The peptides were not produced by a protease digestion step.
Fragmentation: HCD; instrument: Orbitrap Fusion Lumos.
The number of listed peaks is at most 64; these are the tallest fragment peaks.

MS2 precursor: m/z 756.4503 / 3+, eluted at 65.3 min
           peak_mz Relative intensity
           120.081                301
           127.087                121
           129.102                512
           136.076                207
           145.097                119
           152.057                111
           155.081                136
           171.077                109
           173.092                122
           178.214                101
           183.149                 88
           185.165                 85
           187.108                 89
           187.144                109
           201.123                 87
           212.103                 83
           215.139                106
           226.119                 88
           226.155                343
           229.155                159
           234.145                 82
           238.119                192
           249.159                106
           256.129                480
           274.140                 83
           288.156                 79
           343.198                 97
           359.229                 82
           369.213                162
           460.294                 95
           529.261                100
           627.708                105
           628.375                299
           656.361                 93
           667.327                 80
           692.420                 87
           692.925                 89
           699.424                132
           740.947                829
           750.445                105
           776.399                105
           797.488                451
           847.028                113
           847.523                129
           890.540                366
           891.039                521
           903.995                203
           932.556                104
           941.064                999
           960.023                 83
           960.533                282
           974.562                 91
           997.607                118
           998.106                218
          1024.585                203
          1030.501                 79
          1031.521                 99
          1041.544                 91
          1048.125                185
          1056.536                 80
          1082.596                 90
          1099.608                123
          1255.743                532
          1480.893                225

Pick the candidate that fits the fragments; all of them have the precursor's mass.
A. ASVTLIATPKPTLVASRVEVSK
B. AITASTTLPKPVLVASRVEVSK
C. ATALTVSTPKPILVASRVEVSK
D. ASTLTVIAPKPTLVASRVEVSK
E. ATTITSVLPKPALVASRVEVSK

Option E, ATTITSVLPKPALVASRVEVSK.

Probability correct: 99%
Marked peaks: 234.145 is y2, 974.562 is y9, 1255.743 is y12, 628.375 is y12++, 692.420 is y13++, 1480.893 is y14, 740.947 is y14++, 797.488 is y15++, 847.028 is y16++, 890.540 is y17++, 941.064 is y18++, 997.607 is y19++, 1048.125 is y20++, 173.092 is b2, 274.140 is b3, 129.102 is y1-H2O, 699.424 is y6-H2O, 932.556 is y18-NH3++, 155.081 is b2-H2O, 256.129 is b3-H2O, 369.213 is b4-H2O, 656.361 is b7-H2O, 145.097 is a2, 750.445 is precursor-H2O+++, 187.108 is int SV, 187.144 is int TI-CO, 215.139 is int TI, 226.155 is int PK, 288.156 is int TSV, 692.925 is y13++ M+1, 847.523 is y16++ M+1, 891.039 is y17++ M+1, 998.106 is y19++ M+1